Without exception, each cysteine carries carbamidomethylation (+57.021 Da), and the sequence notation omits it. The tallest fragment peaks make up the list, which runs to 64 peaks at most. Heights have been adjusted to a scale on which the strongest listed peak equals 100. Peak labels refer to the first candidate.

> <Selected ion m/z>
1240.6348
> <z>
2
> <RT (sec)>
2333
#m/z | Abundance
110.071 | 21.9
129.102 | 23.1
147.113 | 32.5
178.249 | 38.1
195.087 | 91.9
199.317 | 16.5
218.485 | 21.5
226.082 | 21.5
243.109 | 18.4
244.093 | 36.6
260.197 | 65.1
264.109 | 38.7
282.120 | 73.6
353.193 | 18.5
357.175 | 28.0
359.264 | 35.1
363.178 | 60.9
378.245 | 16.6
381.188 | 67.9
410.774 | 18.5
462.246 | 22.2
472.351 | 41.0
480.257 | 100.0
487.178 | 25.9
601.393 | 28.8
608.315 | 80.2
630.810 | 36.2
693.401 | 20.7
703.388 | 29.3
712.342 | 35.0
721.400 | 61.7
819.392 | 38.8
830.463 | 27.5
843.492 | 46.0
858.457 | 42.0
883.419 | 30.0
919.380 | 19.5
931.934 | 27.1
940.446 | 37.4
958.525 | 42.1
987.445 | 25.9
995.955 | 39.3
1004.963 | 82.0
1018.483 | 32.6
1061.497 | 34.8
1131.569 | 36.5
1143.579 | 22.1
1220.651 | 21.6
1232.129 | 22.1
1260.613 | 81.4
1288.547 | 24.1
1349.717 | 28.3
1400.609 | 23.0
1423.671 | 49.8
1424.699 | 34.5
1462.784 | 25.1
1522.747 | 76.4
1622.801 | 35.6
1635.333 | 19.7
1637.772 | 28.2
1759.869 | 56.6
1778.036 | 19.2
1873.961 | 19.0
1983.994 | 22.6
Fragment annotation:
m/z 147.113: y1+
m/z 260.197: y2+
m/z 359.264: y3+
m/z 472.351: y4+
m/z 601.393: y5+
m/z 843.492: y7+
m/z 958.525: y8+
m/z 1220.651: y10+
m/z 1462.784: y12+
m/z 1622.801: y13+
m/z 1759.869: y14+
m/z 195.087: b2+
m/z 282.120: b3+
m/z 381.188: b4+
m/z 480.257: b5+
m/z 608.315: b6+
m/z 721.400: b7+
m/z 858.457: b8+
m/z 1018.483: b9+
m/z 1131.569: b10+
m/z 1260.613: b11+
m/z 630.810: b11++
m/z 1423.671: b12+
m/z 712.342: b12++
m/z 1522.747: b13+
m/z 1637.772: b14+
m/z 819.392: b14++
m/z 883.419: b15++
m/z 940.446: b16++
m/z 1004.963: b17++
m/z 1061.497: b18++
m/z 129.102: y1-H2O+
m/z 1983.994: y16-NH3+
m/z 264.109: b3-H2O+
m/z 363.178: b4-H2O+
m/z 462.246: b5-H2O+
m/z 703.388: b7-H2O+
m/z 931.934: b16-NH3++
m/z 995.955: b17-H2O++
m/z 353.193: a4+
m/z 693.401: a7+
m/z 830.463: a8+
m/z 1232.129: precursor-NH3++
m/z 243.109: int. QN
m/z 244.093: int. N(deam)Q
m/z 357.175: int. NEL
m/z 487.178: int. N(deam)QNE
m/z 110.071: immonium H
Peptide: GHSVVQLHCLEYVN(deam)QNELVLK (0.99)
Modifications: deamidation on N14
Molecular formula: C109H174N30O34S
Calculated mass: 2479.2529 Da
Precursor mass error: +0.8 ppm
Share of listed intensity explained: 85%
Bond coverage: 19 of 20
Order not shown by the fragments: G1-H2

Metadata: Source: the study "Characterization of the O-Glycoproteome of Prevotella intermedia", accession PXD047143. Sample: Prevotella intermedia ATCC 25611 = DSM 20706. Experimental condition: strain: ATCC 25611. Proteins were subjected to digestion with trypsin. Acquisition was done on Orbitrap Fusion Lumos.